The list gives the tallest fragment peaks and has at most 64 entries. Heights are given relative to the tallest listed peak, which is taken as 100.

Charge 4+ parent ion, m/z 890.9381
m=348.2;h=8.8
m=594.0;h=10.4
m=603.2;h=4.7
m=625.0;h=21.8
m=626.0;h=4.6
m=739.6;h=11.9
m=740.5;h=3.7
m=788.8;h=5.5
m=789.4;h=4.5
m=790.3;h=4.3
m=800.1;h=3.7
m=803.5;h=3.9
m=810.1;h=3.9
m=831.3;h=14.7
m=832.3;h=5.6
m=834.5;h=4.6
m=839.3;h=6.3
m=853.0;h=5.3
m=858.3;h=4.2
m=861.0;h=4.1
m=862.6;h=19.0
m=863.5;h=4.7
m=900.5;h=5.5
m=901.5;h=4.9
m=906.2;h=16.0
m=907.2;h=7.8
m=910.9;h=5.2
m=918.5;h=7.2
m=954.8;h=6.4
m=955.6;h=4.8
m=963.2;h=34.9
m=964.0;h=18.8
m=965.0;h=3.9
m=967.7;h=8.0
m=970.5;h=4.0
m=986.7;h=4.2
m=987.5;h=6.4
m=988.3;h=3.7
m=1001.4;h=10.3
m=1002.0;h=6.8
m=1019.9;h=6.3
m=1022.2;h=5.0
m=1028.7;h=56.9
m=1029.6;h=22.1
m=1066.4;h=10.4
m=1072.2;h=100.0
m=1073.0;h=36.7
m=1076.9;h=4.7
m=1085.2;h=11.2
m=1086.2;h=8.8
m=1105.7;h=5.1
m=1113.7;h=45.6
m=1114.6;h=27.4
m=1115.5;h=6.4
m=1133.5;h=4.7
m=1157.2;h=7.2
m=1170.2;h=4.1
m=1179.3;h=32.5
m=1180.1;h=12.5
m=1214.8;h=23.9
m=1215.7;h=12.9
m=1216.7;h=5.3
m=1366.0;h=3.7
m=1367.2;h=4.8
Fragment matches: 348.2 is b3; 594.0 is b12-H2O 2+; 625.0 is y11 2+; 739.6 is y13 2+; 831.3 is b8; 832.3 is b8 M+1; 862.6 is y15 2+; 900.5 is b9-H2O; 906.2 is y16 2+; 918.5 is b9; 963.2 is y17 2+; 970.5 is y9-H2O; 987.5 is b10-H2O; 988.3 is b10-H2O M+1; 1001.4 is y28 3+; 1028.7 is y18 2+; 1072.2 is y30 3+; 1085.2 is y19 2+; 1113.7 is y20 2+; 1133.5 is b11; 1157.2 is b22 2+; 1179.3 is y21 2+; 1214.8 is y22 2+
Best candidate: [-17.0265]-QVHPDTGISSKAMGIMNSFVNDIFERIAGEASR
Estimated confidence: very high
Precursor error: +1.3 ppm

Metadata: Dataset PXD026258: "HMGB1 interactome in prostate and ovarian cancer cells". Sampled organism(s): Homo sapiens. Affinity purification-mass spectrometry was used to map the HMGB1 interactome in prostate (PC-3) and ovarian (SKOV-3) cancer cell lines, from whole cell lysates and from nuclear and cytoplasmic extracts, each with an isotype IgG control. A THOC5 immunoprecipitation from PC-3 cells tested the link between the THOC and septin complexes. Conditions of this sample: material: cancer cells. Protease used: trypsin. Acquisition: CID on LTQ Orbitrap Velos. Fragment tolerance: 0.5 m/z.